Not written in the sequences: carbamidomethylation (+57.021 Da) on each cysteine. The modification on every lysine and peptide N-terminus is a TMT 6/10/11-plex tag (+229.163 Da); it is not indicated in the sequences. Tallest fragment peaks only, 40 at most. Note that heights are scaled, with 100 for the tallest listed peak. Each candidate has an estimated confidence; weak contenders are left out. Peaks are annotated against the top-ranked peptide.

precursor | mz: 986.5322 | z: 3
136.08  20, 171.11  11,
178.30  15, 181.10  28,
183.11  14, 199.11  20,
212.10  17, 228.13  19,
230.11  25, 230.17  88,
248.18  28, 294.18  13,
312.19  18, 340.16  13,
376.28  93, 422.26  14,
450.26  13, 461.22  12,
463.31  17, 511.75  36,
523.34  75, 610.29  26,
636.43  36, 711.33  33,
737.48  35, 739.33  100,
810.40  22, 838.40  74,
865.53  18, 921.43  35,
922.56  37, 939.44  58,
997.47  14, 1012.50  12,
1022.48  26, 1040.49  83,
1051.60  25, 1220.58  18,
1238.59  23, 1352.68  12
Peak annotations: 376.28 y1, 523.34 y2, 636.43 y3, 737.48 y4, 865.53 y6, 922.56 y7, 1051.60 y8, 450.26 b2, 610.29 b3, 739.33 b4, 838.40 b5, 939.44 b6, 1040.49 b7, 1238.59 b9, 921.43 b6-H2O, 1022.48 b7-H2O, 1220.58 b9-H2O, 422.26 a2, 711.33 a4, 810.40 a5, 1012.50 a7, 171.11 int TP-CO, 181.10 int TP-H2O, 199.11 int TP, 212.10 int QT-H2O, 228.13 int VQ, 230.11 int QT, 294.18 int PTL-H2O, 312.19 int PTL, 136.08 immonium Y, 230.17 whole tag
First choice: GYCEVTTPTLVQTQVEGGATLFK, probability 99%
PTMs: only the fixed ones; Monoisotopic mass: 2956.5622 Da; Precursor error: +4.3 ppm; Cleavages seen: 14 of 22; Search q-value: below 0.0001; Source protein: Asparagine--tRNA ligase, cytoplasmic (Nars1, Q8BP47); Protein's organism: Mus musculus; Observed mass: 2956.575 Da

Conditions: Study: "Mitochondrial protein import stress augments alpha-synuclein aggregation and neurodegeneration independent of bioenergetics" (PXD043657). The sample originates from Mus musculus. Experimental condition: material: spinal cord, Triton X-100 insoluble fraction; extract: 0.5% Triton X-100 insoluble fraction. Enzyme: trypsin. Spectra from Orbitrap Fusion Lumos.